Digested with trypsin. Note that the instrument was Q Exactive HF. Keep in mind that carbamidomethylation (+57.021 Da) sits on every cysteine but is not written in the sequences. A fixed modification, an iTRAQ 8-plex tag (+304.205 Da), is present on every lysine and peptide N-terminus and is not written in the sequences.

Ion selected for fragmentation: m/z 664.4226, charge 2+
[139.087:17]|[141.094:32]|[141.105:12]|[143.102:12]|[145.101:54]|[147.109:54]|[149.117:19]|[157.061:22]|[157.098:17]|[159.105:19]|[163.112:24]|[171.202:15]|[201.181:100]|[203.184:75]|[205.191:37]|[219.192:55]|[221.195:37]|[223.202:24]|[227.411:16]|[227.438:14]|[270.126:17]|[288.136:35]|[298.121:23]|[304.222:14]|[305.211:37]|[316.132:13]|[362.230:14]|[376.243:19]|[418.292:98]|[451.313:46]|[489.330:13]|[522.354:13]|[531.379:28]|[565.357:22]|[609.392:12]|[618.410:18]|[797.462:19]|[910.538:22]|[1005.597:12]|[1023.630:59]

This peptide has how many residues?
7 residues in total.

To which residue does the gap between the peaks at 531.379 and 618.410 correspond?
Measured gap 87.031 versus residue mass 87.032: a match to serine (S).

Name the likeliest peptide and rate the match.
LLSTSAK, probability 98%

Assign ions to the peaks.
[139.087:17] n/a|[141.094:32] n/a|[141.105:12] n/a|[143.102:12] n/a|[145.101:54] n/a|[147.109:54] n/a|[149.117:19] n/a|[157.061:22] n/a|[157.098:17] n/a|[159.105:19] n/a|[163.112:24] n/a|[171.202:15] n/a|[201.181:100] n/a|[203.184:75] n/a|[205.191:37] n/a|[219.192:55] n/a|[221.195:37] n/a|[223.202:24] n/a|[227.411:16] n/a|[227.438:14] n/a|[270.126:17] n/a|[288.136:35] n/a|[298.121:23] n/a|[304.222:14] n/a|[305.211:37] whole tag|[316.132:13] n/a|[362.230:14] n/a|[376.243:19] n/a|[418.292:98] b1|[451.313:46] y1|[489.330:13] n/a|[522.354:13] y2|[531.379:28] b2|[565.357:22] n/a|[609.392:12] y3|[618.410:18] b3|[797.462:19] y5|[910.538:22] y6|[1005.597:12] n/a|[1023.630:59] n/a

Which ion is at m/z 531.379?
m/z 531.379 = b2; the first 2 residues (LL), charge 1+.

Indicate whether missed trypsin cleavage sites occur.
No.

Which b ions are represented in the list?
b1, b2 and b3.

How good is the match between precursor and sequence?
Referenced to the computed m/z of 664.4239, the error is -1.9 ppm.